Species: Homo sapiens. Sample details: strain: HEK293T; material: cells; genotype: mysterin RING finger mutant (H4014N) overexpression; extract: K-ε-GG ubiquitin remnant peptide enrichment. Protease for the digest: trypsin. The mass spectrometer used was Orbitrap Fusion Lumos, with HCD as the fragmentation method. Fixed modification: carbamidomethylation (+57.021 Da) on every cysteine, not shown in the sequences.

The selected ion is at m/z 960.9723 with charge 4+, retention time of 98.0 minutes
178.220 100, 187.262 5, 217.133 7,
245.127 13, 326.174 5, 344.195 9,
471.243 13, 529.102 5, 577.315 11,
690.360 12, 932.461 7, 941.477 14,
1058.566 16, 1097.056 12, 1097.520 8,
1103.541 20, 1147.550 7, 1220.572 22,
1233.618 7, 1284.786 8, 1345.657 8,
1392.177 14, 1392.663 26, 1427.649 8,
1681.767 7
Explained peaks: 577.315 [y4] | 1103.541 [y9] | 1345.657 [y11 +LE] | 1220.572 [y21++] | 1392.177 [y24++ +PFV] | 690.360 [b5] | 1058.566 [b9] | 471.243 [b8-H2O++] | 344.195 [int VPF]
Possible sequences:
* K(+114.04)IGYNPATVPFVPISGWHGDNMLEPSPNMPWFK: 60%
Measured neutral mass: 3839.860 Da